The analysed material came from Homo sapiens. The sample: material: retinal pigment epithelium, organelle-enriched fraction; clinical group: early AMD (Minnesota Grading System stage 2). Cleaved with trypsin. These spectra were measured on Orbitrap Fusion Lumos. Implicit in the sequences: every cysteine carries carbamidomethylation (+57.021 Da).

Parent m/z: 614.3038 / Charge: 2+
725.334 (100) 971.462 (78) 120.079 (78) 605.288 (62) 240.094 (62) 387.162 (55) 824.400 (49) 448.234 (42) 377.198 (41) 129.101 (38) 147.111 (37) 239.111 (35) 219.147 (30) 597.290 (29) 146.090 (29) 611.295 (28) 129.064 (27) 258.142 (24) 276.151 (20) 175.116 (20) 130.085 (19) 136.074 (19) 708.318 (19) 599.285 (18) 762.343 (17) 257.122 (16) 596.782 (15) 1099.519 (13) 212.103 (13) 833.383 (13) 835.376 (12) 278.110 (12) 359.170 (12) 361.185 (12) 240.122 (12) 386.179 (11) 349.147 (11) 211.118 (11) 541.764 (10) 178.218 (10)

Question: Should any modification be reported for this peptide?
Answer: No modification to report.

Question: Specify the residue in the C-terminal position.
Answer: K, that is, lysine.

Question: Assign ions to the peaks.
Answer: imm F at 120.079; y1-H2O at 129.101; y1-NH3 at 130.085; imm Y at 136.074; y1 at 147.111; b2-H2O at 239.111; b2-NH3 at 240.094; b2 at 257.122; y2-H2O at 258.142; y2 at 276.151; internal NY at 278.110; internal NYA at 349.147; internal FVN at 361.185; y3 at 377.198; b3-H2O at 386.179; b3-NH3 at 387.162; y4 at 448.234; b5-H2O at 599.285; prec-H2O^2+ at 605.288; y5 at 611.295; y6 at 725.334; b6-H2O at 762.343; y7 at 824.400; b7-H2O at 833.383; y8 at 971.462; y9 at 1099.519

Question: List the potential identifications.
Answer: {"QQFVNYATEK": "near certain, 99%"}